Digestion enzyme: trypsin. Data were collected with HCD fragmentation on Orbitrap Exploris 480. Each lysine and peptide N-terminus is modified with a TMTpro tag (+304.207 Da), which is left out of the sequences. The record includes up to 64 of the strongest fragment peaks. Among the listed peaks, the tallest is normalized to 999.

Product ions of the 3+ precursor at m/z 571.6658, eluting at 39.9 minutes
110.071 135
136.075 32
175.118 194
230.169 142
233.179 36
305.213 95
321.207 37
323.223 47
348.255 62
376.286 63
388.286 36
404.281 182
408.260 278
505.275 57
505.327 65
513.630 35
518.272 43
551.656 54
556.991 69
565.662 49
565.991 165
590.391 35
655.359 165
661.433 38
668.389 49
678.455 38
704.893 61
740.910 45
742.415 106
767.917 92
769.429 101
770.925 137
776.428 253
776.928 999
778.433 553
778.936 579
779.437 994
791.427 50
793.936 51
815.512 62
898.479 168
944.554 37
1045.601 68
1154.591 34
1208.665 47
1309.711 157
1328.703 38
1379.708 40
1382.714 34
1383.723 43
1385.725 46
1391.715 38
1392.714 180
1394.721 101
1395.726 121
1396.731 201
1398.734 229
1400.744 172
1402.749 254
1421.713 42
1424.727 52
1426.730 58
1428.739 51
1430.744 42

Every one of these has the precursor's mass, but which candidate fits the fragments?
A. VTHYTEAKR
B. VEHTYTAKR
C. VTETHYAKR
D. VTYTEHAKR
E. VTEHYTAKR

D, which is VTYTEHAKR. Matched b and y ions: 8 for A, 6 for B, 8 for C, 14 for D and 8 for E.

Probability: 99%
Matched peaks:
y4++	408.260
y1+	175.118
b1+	404.281
b5+	898.479
y8++	655.359
parent-NH3+++	565.991
y8+	1309.711
imm(H)	110.071
intact tag	305.213
y6+	1045.601
b2+	505.327
a1+	376.286
y4+	815.512
b3+	668.389
parent-H2O+++	565.662
y7+	1208.665
b6++	518.272
y3-NH3+	661.433
y3+	678.455
y5+	944.554
y2-NH3+	590.391
imm(Y)	136.075